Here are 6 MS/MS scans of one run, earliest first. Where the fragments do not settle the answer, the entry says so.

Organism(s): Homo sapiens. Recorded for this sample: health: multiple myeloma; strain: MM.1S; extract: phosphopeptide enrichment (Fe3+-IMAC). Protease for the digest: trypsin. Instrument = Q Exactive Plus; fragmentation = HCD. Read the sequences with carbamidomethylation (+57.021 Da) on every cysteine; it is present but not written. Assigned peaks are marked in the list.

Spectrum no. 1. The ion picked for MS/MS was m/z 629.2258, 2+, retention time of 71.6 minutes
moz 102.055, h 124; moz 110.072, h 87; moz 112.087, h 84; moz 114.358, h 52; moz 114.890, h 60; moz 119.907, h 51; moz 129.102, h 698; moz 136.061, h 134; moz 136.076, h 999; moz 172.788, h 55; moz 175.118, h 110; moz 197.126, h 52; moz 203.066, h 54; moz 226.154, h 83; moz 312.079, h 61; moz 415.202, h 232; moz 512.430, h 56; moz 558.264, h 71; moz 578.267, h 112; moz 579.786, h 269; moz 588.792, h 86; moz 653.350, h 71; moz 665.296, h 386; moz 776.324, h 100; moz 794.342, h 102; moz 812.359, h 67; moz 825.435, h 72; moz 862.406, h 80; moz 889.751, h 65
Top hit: no reliable match

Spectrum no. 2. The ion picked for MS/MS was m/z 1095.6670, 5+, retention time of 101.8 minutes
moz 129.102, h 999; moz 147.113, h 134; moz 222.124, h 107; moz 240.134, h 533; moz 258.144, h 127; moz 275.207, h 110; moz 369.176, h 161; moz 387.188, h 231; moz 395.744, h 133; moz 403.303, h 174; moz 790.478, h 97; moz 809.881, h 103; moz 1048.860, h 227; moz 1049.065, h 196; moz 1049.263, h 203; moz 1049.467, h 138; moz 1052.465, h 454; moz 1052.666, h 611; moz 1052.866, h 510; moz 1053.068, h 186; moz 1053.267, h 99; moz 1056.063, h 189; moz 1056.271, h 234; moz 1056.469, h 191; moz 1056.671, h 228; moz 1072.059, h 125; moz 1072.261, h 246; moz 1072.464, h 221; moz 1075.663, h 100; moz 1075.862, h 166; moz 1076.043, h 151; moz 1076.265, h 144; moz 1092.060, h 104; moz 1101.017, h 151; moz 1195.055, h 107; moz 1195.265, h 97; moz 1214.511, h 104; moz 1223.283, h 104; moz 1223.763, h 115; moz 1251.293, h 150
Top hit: no reliable match

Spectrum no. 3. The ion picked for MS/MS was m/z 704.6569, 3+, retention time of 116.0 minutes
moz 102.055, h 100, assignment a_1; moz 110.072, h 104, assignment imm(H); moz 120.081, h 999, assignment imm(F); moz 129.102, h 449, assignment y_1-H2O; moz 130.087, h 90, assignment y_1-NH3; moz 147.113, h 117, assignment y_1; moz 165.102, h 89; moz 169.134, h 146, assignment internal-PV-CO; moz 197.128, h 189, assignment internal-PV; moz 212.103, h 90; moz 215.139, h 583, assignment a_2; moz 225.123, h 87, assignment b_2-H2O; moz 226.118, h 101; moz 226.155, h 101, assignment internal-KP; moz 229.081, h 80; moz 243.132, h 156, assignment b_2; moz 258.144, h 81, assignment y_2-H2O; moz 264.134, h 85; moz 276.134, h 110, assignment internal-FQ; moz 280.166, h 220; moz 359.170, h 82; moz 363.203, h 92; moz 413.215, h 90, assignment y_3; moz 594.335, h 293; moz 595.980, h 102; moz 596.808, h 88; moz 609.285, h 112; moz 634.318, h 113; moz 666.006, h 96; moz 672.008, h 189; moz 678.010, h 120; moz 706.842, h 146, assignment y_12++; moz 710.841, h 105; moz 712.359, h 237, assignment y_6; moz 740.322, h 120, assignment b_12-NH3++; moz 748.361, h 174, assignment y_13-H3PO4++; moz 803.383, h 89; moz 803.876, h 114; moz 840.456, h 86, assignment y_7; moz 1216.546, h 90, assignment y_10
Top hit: ELFQT[+79.9663]PVCTDKPTTHEK selected as M+1
Confidence: very likely
Explained intensity: 65%

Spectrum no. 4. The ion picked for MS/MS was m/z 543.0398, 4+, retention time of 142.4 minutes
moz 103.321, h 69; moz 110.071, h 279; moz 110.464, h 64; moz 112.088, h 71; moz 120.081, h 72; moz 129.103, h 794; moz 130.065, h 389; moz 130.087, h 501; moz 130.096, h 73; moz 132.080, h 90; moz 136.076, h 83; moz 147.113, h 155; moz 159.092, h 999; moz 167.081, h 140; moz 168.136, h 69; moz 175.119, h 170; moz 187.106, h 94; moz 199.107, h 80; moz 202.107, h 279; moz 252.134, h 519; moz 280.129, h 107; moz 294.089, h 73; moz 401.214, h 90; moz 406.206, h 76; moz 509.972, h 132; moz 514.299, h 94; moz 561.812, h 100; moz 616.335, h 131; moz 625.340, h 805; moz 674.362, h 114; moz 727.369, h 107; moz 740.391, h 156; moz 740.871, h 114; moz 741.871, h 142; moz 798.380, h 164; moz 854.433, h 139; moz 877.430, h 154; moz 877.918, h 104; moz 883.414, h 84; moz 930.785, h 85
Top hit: not identified

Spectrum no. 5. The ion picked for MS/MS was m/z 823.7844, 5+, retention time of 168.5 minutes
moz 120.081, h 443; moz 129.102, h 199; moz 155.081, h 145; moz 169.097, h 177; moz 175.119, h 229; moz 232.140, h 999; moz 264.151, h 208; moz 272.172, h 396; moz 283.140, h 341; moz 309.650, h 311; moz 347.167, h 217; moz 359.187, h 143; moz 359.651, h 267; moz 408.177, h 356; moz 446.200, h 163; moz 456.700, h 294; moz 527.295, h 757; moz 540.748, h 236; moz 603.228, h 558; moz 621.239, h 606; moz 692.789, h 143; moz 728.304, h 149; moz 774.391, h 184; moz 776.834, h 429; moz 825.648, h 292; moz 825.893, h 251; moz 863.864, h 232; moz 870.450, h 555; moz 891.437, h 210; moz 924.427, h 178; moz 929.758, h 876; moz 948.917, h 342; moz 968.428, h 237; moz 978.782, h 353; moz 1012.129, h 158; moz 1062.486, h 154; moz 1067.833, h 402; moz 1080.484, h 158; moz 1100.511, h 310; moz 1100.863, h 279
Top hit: unknown

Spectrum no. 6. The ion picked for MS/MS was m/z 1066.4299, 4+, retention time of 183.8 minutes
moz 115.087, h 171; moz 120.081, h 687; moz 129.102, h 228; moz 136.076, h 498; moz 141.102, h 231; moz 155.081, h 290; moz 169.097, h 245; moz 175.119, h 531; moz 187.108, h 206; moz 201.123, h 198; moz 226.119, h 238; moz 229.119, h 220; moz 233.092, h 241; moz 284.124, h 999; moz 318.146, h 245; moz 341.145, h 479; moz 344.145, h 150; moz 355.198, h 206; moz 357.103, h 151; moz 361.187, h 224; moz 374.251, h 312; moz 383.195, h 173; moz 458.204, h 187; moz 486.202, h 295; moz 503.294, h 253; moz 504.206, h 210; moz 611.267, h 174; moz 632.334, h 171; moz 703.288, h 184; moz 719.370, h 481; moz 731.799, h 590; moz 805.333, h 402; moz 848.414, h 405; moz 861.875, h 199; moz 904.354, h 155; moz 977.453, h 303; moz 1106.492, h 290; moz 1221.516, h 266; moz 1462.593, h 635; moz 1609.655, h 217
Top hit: unidentified